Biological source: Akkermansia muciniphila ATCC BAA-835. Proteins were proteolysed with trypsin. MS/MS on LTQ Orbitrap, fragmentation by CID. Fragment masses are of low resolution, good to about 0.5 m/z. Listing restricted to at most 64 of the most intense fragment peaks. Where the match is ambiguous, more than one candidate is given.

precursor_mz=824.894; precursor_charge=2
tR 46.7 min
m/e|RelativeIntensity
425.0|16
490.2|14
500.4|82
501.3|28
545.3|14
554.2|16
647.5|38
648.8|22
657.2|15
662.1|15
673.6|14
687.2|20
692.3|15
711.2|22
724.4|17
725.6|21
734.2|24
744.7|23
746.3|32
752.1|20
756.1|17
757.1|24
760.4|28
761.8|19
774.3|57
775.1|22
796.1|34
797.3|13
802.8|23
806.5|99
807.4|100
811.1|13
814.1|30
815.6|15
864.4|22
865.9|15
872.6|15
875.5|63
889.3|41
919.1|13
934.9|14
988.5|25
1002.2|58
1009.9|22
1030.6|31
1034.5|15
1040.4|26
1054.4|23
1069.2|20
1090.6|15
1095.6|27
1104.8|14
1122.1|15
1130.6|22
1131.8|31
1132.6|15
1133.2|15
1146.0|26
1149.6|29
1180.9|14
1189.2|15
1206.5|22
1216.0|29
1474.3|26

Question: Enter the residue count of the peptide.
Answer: Length: 15 residues.

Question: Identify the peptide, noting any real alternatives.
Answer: {"C(+57.02)DTGNILDIFGPGNR": 0.99}

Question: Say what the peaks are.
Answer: 500.4 y5; 875.5 y8; 1002.2 b9; 774.3 b7; 889.3 b8; 647.5 y6; 1149.6 b10; 760.4 y7; 501.3 y5+i; 988.5 y9; 775.1 b7+i; 1206.5 b11; 1132.6 b10-NH3